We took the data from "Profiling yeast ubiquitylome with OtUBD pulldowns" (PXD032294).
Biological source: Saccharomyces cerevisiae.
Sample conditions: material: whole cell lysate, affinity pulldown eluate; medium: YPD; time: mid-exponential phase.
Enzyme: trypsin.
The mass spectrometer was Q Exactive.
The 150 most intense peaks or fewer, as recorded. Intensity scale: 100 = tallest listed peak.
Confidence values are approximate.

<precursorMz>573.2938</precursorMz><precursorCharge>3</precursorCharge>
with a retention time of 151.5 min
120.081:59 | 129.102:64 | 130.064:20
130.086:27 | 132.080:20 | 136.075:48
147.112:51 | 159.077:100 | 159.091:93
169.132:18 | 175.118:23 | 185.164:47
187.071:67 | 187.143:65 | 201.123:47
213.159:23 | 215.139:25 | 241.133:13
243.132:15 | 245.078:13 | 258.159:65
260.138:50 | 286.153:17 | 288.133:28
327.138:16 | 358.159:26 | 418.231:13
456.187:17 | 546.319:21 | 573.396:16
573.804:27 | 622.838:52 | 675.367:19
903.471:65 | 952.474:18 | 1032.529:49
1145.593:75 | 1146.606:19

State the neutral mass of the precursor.
With 1.00728 as the proton mass, (m/z − 1.00728) × 3 = 1716.860 Da.

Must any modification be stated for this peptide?
No, none.

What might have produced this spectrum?
DATWVLEDIEKEAAK (confidence 99%)

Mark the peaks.
y1-H2O+: 129.102
y1-NH3+: 130.086
y1+: 147.112
a2+: 159.077
imm W: 159.091
internal VL-CO: 185.164
b2+: 187.071
y2-NH3+: 201.123
internal VL: 213.159
internal LE-CO: 215.139
internal LE: 243.132
internal ED: 245.078
internal WV-CO: 258.159
internal TW-CO: 260.138
internal WV: 286.153
internal TW: 288.133
internal LED: 358.159
y4+: 418.231
b4-H2O+: 456.187
y5+: 546.319
y11++: 622.838
y6+: 675.367
y8+: 903.471
y9+: 1032.529
y10+: 1145.593
y10+ isotope: 1146.606

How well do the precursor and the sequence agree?
theoretical_mz=573.2930; error=+1.5 ppm.

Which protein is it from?
25S rRNA (cytosine(2278)-C(5))-methyltransferase (RCM1, P53972), residues 6 to 20.

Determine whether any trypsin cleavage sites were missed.
1 in total, after K11.

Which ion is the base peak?
At m/z 159.077: a2+, corresponding to the first 2 residues (DA), charge 1+, minus CO.